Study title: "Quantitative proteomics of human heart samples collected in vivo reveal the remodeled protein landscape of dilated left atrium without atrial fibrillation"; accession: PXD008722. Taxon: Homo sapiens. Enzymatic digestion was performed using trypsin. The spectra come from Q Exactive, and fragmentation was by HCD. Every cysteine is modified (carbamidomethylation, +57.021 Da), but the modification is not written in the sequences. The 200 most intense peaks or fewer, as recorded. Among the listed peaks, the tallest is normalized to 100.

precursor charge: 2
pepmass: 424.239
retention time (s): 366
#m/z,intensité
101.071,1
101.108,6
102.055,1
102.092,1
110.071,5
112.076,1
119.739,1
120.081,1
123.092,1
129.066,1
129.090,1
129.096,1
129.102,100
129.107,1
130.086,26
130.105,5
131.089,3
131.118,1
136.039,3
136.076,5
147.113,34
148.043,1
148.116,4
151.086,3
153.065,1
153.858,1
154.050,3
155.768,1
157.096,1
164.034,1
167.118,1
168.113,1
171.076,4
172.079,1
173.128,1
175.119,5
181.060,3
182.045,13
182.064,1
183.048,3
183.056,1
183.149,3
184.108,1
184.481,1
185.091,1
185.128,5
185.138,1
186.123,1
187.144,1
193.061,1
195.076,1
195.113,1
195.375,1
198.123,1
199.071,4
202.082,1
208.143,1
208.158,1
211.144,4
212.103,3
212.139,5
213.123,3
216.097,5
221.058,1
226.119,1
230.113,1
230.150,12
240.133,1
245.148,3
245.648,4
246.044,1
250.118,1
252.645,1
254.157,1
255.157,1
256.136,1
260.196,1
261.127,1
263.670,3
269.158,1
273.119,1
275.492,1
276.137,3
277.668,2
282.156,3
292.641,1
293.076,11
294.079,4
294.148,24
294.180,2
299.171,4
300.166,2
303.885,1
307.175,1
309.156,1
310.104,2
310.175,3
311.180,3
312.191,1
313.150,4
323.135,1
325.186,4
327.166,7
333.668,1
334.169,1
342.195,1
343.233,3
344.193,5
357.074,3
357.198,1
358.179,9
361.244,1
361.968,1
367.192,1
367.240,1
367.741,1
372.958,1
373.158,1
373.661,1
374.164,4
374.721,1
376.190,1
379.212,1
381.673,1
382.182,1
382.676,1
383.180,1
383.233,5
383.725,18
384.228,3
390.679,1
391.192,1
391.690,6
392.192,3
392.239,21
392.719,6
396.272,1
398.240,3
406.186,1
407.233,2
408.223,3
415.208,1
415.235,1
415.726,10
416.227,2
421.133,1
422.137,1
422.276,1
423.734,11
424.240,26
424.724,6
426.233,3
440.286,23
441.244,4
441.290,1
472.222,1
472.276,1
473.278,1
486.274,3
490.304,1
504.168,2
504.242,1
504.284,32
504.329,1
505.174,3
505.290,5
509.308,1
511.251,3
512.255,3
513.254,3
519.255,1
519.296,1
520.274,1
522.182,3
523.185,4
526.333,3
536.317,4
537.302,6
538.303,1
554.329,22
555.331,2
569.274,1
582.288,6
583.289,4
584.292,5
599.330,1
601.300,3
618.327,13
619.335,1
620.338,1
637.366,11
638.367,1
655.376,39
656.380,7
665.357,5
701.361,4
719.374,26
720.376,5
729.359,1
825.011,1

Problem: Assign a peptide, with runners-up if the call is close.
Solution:
  KTNPLM[+15.9949]K (prob. 99%)

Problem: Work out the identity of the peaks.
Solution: 147.11 y1 | 294.15 y2 | 407.23 y3 | 504.28 y4 | 252.65 y4++ | 618.33 y5 | 719.37 y6 | 230.15 b2 | 344.19 b3 | 441.24 b4 | 554.33 b5 | 277.67 b5++ | 701.36 b6 | 129.10 y1-H2O | 130.09 y1-NH3 | 276.14 y2-H2O | 343.23 y3-CH4SO | 440.29 y4-CH4SO | 486.27 y4-H2O | 601.30 y5-NH3 | 655.38 y6-CH4SO | 212.14 b2-H2O | 213.12 b2-NH3 | 327.17 b3-NH3 | 536.32 b5-H2O | 537.30 b5-NH3 | 269.16 b5-NH3++ | 637.37 b6-CH4SO | 101.11 a1 | 526.33 a5 | 392.24 p-CH4SO++ | 415.24 p-H2O++ | 415.73 p-NH3++ | 424.24 p++ | 313.15 internal TNP | 325.19 internal NPL | 358.18 internal PLM[+15.9949] | 426.23 internal TNPL | 472.22 internal NPLM[+15.9949] | 130.11 y1-H2O iso1 | 131.09 y1-NH3 iso1 | 148.12 y1 iso1 | 416.23 p-NH3++ iso1 | 441.29 y4-CH4SO iso1 | 505.29 y4 iso1 | 538.30 b5-NH3 iso1 | 555.33 b5 iso1 | 619.34 y5 iso1 | 638.37 b6-CH4SO iso1 | 656.38 y6-CH4SO iso1 | 720.38 y6 iso1